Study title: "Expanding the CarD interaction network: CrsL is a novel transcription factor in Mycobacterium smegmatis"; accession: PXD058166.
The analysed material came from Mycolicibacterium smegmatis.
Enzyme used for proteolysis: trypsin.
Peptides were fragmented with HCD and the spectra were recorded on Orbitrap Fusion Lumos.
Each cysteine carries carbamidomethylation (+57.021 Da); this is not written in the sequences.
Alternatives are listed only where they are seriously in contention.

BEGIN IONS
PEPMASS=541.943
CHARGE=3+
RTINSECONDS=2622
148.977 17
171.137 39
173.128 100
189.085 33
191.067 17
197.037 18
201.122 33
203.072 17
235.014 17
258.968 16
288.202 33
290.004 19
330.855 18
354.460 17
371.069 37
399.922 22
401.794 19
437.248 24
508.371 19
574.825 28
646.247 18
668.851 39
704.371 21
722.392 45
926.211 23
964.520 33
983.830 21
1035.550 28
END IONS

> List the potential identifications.
DTAGMLALEHAPELR (prob. 0.99)

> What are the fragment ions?
* 288.202 = y2
* 722.392 = y6
* 964.520 = y8
* 1035.550 = y9
* 574.825 = y10^2+
* 668.851 = y12^2+
* 704.371 = y13^2+
* 189.085 = a2

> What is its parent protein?
Putative CydC ABC transporter (MSMEG3240, A4ZHS8), residues 202 to 216; number of other genes with the same peptide: 1.

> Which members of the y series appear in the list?
y2, y6, y8, y9, y10, y12 and y13.

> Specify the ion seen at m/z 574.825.
The ion y10^2+ accounts for m/z 574.825: the last 10 residues (LALEHAPELR), charge 2+.